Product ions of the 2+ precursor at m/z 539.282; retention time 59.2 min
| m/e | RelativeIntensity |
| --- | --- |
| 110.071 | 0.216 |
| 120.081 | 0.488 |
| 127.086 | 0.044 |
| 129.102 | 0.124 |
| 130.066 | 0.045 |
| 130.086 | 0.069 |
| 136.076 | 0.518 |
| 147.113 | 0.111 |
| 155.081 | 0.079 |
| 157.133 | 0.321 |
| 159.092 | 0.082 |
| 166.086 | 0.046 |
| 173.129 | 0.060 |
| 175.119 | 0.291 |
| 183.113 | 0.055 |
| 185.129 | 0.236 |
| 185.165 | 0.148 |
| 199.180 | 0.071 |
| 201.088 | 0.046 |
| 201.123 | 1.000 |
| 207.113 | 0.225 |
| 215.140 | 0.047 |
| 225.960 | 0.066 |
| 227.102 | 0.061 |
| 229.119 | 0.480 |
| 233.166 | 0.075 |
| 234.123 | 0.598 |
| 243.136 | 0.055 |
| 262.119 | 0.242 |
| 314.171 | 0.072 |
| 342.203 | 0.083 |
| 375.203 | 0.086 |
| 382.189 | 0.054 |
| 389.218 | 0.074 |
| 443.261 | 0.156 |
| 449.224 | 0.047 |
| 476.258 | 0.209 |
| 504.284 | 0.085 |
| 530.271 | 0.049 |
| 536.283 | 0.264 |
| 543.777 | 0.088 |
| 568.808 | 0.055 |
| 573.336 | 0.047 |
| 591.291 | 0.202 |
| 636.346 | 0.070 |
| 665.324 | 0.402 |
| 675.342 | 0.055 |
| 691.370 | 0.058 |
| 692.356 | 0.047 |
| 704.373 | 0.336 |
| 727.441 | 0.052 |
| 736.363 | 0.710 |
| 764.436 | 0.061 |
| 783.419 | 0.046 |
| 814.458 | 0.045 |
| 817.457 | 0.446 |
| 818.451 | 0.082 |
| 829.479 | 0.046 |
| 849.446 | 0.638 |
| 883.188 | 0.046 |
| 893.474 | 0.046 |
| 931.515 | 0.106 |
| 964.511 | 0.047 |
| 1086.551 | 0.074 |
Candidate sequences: {"DILAEFVDR": "99%"}
PTMs: none | Monoisotopic mass: 1076.5502 Da | Cleavages seen: 6 of 8 | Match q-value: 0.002
Identified fragments: 175.119 -> y1, 389.218 -> y3, 536.283 -> y4, 665.324 -> y5, 736.363 -> y6, 849.446 -> y7, 229.119 -> b2, 342.203 -> b3, 201.123 -> a2, 157.133 -> int LA-CO, 185.129 -> int LA, 201.088 -> int AE, 314.171 -> int LAE, 120.081 -> immonium F

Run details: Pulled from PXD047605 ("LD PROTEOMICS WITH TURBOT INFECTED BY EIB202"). In terms of species, the sample is from Scophthalmus maximus. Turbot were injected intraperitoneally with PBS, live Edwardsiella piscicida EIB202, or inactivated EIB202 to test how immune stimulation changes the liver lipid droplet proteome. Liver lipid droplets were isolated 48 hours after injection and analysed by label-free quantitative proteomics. Sample conditions: material: liver lipid droplets; time: 48 hours post-injection; treatment: PBS injection (control). Protease: trypsin. Fragmentation by HCD; spectra measured on Q Exactive HF.